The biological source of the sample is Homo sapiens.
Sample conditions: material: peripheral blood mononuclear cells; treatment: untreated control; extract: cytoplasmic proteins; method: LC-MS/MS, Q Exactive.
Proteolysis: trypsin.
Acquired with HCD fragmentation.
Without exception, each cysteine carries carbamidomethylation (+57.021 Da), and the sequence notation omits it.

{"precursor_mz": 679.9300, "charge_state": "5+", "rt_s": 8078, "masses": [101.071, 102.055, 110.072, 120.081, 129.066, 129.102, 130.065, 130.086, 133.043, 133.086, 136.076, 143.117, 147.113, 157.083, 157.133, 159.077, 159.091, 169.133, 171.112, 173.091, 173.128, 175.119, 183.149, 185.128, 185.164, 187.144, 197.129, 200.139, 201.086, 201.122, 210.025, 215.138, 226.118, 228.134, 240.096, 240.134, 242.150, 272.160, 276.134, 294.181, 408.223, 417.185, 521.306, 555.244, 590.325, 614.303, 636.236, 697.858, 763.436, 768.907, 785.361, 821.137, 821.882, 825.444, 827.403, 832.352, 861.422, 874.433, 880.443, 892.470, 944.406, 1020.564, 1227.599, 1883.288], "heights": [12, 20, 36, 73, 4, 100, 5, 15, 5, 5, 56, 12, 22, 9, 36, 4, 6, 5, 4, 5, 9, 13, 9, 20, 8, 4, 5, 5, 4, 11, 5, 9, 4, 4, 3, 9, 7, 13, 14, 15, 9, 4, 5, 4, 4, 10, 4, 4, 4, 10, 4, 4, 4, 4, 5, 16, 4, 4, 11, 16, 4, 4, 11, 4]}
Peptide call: LAEAHQQECCQKFEQLSESAKEELINFK as its M+1 isotope, 90%
Modified residues: only the fixed ones
Formula: C145H228N40O50S2
Intensity explained: 53%
Backbone bonds with an ion: 10 of 27
Protein's organism: Homo sapiens
Observed mass: 3394.614 Da (M+1 peak)
Residues the ladder does not order: L1-A2, E3-Q15, S17-A20, E23-L24
Identified fragments:
mz,ion
129.102,y1-H2O+
120.081,imm. F
110.072,imm. H
157.133,a2+
147.113,y1+
185.128,b2+
102.055,imm. E
892.470,y7+
294.181,y2+
130.086,y1-NH3+
101.071,imm. Q
408.223,y3+
521.306,y4+
133.043,imm. C(cam)
763.436,y6+
944.406,b15++
1020.564,y8+
697.858,y12++
874.433,y15-NH3++